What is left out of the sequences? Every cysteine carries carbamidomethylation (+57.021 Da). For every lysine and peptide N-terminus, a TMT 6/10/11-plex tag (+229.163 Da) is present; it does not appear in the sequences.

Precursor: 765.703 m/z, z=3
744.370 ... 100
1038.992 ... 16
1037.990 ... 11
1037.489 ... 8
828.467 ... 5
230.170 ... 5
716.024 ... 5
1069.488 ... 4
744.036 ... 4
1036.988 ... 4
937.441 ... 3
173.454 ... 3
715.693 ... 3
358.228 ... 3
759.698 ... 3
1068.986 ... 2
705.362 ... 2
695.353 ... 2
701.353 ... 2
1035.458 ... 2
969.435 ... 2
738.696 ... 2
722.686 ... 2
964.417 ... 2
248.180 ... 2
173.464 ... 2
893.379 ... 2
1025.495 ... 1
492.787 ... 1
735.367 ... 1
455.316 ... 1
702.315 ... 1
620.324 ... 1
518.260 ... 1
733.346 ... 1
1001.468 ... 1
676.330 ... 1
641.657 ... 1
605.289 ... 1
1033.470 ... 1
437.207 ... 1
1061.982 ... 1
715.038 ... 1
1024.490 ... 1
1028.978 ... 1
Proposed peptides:
* QCSAGCAAM(+15.99)ERPKPEE 90%
Mods: oxidation on M9; Formula: C87[13C]8H157N25[15N]2O32S3; Share of listed intensity explained: 60%; Backbone bonds with an ion: 10 of 15; Organism: Homo sapiens; Neutral mass: 2294.087 Da; Termini: one end was not made by the enzyme
Interpreted peaks: cleaved tag (230.170), b1 (358.228), y6^2 (492.787), b2 (518.260), b3 (605.289), b4 (676.330), b5 (733.346), prec-CH4SO^3 (744.370), prec-H2O^3 (759.698), y5 (828.467), b6 (893.379), y15-CH4SO^2 (937.441), b7 (964.417), y15^2 (969.435), b8 (1035.458)

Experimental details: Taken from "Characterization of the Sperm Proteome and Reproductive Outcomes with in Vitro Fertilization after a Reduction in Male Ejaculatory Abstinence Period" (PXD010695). Sample from Homo sapiens. The sample: material: sperm from semen; clinical group: normal. Peptides were generated by digestion with trypsin. Instrument used: Orbitrap Fusion. Fragmentation used: HCD.